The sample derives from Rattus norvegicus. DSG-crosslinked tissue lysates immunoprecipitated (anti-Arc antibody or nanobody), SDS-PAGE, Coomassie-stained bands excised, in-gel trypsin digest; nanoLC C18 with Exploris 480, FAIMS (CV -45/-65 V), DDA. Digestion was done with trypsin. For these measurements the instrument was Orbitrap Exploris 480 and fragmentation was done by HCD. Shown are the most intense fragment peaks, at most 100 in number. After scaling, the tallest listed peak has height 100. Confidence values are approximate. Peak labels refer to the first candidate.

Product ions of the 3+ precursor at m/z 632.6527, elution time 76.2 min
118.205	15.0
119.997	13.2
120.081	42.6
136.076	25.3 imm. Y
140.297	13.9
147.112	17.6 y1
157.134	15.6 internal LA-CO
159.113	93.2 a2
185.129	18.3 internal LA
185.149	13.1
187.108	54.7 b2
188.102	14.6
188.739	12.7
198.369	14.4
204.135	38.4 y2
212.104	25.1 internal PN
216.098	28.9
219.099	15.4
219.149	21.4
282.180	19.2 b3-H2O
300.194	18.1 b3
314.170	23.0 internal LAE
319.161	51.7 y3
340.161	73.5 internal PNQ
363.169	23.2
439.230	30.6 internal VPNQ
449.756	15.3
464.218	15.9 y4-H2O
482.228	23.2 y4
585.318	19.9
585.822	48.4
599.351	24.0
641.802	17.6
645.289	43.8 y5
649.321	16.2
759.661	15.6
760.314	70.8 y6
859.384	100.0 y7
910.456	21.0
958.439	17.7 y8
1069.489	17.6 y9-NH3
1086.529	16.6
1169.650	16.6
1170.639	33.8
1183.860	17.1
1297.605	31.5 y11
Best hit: SVLAEVPNQVVDYYN[Deamidated]GK (secure)
Molecular formula: C85H130N20O29; Calculated mass: 1894.9313 Da; Intensity explained: 63%; Bonds covered: 11 of 16; Neutral mass: 1894.936 Da